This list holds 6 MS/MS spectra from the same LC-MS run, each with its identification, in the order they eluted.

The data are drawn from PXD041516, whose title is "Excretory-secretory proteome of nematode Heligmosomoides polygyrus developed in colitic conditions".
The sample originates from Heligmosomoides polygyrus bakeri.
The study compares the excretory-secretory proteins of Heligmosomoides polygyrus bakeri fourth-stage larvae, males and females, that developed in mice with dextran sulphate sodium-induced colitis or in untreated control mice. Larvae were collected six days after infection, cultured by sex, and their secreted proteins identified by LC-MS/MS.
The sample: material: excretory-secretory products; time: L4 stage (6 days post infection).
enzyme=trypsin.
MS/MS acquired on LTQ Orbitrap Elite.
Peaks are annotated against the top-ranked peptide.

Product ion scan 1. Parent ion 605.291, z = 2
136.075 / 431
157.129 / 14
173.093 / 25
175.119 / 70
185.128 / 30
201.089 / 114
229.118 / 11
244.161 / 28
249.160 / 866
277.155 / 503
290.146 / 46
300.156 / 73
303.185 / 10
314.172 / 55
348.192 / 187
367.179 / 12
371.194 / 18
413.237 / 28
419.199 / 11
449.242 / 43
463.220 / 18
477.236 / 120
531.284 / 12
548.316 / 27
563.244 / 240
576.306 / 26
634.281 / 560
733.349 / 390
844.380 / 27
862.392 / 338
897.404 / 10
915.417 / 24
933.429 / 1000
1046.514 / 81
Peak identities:
ion	m/z
y1	175.119
y2	290.146
y5	563.244
y6	634.281
y7	733.349
y7++	367.179
y8	862.392
y9	933.429
y10	1046.514
b2	277.155
b3	348.192
b4	477.236
b5	576.306
y8-H2O	844.380
y9-H2O	915.417
a2	249.160
a4	449.242
internal-AE-CO	173.093
internal-LA	185.128
internal-AE	201.089
internal-EV	229.118
internal-AEV	300.156
internal-LAE	314.172
internal-AEVA	371.194
internal-LAEV	413.237
immonium Y	136.075
Putative peptide: YLAEVASGEDR - 99%
Measured neutral mass: 1208.567 Da | Residues whose order the peaks leave open: S7-E9

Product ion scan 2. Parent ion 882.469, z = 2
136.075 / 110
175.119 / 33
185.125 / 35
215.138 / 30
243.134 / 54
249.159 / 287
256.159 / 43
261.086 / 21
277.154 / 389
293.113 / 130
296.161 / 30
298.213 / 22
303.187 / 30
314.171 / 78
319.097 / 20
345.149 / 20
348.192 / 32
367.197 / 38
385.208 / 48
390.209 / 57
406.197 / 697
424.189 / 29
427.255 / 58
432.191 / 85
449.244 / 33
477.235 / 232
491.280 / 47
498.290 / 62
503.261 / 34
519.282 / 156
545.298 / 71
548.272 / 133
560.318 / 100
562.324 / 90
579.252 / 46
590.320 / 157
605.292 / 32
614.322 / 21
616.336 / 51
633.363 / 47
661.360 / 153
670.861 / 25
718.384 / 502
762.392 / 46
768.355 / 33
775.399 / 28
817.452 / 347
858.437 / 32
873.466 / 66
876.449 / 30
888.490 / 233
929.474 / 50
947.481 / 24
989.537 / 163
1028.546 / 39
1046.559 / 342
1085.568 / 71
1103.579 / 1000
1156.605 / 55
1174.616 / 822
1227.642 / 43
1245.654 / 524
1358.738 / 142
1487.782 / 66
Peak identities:
ion	m/z
y1	175.119
y3	390.209
y5	560.318
y8	817.452
y9	888.490
y10	989.537
y13	1174.616
y14	1245.654
y15	1358.738
y16	1487.782
b2	277.154
b3	406.197
b4	519.282
b5	590.320
b6	661.360
b7	718.384
b8	775.399
b9	876.449
b10	947.481
b11	1046.559
b12	1103.579
y13-H2O	1156.605
y14-H2O	1227.642
y14-H2O++	614.322
y15-H2O++	670.861
b9-H2O	858.437
b10-H2O	929.474
b11-H2O	1028.546
b12-H2O	1085.568
a2	249.159
a5	562.324
a6	633.363
parent-H2O++	873.466
internal-EL-CO	215.138
internal-EL	243.134
internal-YE	293.113
internal-ELA-H2O	296.161
internal-ELA	314.171
internal-ELAA	385.208
internal-YELA	477.235
immonium Y	136.075
Putative peptide: LYELAAGGTAVGTGLNTR - 99%
Measured neutral mass: 1762.923 Da | Residues whose order the peaks leave open: L1-Y2, G14-L15, N16-T17

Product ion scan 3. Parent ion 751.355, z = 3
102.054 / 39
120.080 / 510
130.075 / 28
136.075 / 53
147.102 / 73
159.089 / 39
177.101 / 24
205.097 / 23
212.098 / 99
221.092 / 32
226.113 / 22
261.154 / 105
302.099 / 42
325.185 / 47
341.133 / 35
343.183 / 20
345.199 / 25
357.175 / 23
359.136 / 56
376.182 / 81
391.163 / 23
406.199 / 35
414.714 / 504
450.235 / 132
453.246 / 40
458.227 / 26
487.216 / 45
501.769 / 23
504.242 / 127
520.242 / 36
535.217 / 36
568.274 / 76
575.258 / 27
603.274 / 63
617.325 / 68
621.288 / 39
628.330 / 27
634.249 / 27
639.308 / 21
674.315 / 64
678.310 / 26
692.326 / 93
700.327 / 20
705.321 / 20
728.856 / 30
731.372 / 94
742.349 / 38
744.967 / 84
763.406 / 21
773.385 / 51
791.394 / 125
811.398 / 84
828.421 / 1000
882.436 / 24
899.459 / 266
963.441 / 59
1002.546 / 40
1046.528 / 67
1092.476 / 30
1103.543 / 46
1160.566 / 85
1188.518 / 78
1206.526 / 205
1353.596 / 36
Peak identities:
ion	m/z
y2	261.154
y3	376.182
y4	504.242
y5	617.325
y6	731.372
y7	828.421
y7++	414.714
y8	899.459
y8++	450.235
y9	1046.528
y10	1103.543
y11	1160.566
b2	221.092
b5	520.242
b6	621.288
b7	692.326
b8	791.394
b10	963.441
b11	1092.476
b13	1206.526
b14	1353.596
y4-NH3	487.216
y7-NH3	811.398
y7-NH3++	406.199
y8-NH3	882.436
b6-H2O	603.274
b7-H2O	674.315
b8-H2O	773.385
b13-H2O	1188.518
internal-GF-CO	177.101
internal-GF	205.097
internal-GDE	302.099
internal-PNI	325.185
internal-IQD	357.175
internal-EGGF	391.163
internal-PNIQ	453.246
internal-PNIQD	568.274
immonium E	102.054
immonium F	120.080
immonium Y	136.075
Putative peptide: YGLDATAVGDEGGFAPNIQDNK - 99%
Measured neutral mass: 2251.043 Da | Residues whose order the peaks leave open: Y1-G2, L3-A5, G9-D10, N21-K22

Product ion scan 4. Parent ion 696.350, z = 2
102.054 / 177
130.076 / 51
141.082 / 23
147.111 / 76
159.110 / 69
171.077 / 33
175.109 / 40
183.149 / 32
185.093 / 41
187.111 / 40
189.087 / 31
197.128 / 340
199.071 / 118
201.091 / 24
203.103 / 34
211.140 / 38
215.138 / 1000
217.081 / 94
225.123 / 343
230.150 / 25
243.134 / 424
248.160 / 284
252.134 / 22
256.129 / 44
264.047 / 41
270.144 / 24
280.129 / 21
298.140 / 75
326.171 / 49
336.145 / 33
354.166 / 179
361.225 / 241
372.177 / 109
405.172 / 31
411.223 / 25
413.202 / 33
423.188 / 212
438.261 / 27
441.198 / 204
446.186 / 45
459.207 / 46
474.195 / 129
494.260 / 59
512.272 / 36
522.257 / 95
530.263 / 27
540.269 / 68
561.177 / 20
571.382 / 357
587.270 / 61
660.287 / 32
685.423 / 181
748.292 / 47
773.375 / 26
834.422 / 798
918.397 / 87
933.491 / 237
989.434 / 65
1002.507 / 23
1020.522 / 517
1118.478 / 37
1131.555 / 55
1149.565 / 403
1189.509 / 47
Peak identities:
ion	m/z
y1	147.111
y2	248.160
y5	571.382
y6	685.423
y7	834.422
y8	933.491
y9	1020.522
y10	1149.565
b2	243.134
b3	372.177
b4	459.207
y2-H2O	230.150
y9-H2O	1002.507
y10-H2O	1131.555
b2-H2O	225.123
b3-H2O	354.166
b4-H2O	441.198
b5-H2O	540.269
a1	102.054
a2	215.138
internal-ES-CO	189.087
internal-ES-H2O	199.071
internal-ES	217.081
internal-C[+45.9877]N	264.047
Putative peptide: ELESVC[+45.9877]NPIITK - 99%
Measured neutral mass: 1390.685 Da | Residues whose order the peaks leave open: E1-L2, P8-I10

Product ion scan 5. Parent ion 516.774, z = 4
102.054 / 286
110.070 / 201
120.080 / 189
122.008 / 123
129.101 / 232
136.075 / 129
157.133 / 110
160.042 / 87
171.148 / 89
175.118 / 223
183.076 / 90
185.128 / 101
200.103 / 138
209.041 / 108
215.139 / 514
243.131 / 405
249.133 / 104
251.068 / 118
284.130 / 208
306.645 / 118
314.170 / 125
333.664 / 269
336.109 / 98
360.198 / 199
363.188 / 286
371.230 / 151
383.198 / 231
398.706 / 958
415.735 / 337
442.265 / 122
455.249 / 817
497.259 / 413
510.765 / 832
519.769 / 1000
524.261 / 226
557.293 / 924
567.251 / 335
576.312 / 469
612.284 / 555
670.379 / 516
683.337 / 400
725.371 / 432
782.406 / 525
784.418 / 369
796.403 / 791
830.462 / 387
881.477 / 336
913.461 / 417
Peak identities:
ion	m/z
y1	175.118
y3	360.198
y4	497.259
y4++	249.133
y5	612.284
y5++	306.645
y6	725.371
y6++	363.188
y7	796.403
y7++	398.706
y8++	455.249
y9++	519.769
y10++	576.312
b3	371.230
b4	442.265
b5	557.293
b6	670.379
b7	784.418
b8	913.461
y9-H2O++	510.765
internal-IA-CO	157.133
internal-IA	185.128
internal-LEA	314.170
immonium E	102.054
immonium H	110.070
Putative peptide: KLEADINELEIALDHANR - 99%
Measured neutral mass: 2063.067 Da | Residues whose order the peaks leave open: K1-E3, A16-N17

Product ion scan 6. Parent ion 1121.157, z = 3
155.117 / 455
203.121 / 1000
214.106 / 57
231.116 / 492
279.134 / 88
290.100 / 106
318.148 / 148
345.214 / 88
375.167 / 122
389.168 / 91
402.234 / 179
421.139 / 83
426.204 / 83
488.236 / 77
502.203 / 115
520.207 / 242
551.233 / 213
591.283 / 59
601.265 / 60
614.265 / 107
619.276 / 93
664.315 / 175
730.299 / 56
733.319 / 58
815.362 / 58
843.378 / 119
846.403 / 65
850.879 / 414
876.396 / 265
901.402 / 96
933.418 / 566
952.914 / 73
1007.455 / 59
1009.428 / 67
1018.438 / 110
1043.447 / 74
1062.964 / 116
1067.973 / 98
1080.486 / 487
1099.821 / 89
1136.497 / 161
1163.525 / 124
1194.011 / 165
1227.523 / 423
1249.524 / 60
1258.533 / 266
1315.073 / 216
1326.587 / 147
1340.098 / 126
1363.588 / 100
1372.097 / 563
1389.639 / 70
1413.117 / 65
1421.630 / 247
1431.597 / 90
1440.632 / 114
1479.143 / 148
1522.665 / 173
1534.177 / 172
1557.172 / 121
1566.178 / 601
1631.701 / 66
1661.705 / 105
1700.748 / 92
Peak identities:
ion	m/z
y3	345.214
y4	402.234
y5	551.233
y6	664.315
y8	876.396
y9	933.418
y10	1080.486
y11	1227.523
y11++	614.265
y12	1326.587
y13	1440.632
y15	1700.748
y15++	850.879
y16++	901.402
y19++	1062.964
y20++	1136.497
y21++	1194.011
y22++	1258.533
y23++	1315.073
y24++	1372.097
y25++	1421.630
y26++	1479.143
y27++	1522.665
y28++	1566.178
y29++	1631.701
b2	231.116
b3	318.148
b5	520.207
b6	619.276
b7	733.319
b8	846.403
b15	1661.705
b18++	1018.438
b19++	1067.973
y11-CH4SO	1163.525
y22-H2O++	1249.524
y24-CH4SO++	1340.098
y24-NH3++	1363.588
y25-CH4SO++	1389.639
y25-NH3++	1413.117
y28-CH4SO++	1534.177
y28-H2O++	1557.172
b6-H2O	601.265
b18-H2O++	1009.428
a2	203.121
a6	591.283
parent-CH4SO+++	1099.821
internal-SSD	290.100
internal-PYN	375.167
internal-SSDV	389.168
internal-MSSD	421.139
Putative peptide: VMSSDVNLEDFHGETPYNVM[+15.9949]FGPDIC[+45.9877]GPTK - 99%
Measured neutral mass: 3360.449 Da | Residues whose order the peaks leave open: H12-E14, P16-Y17, P23-D24, P28-K30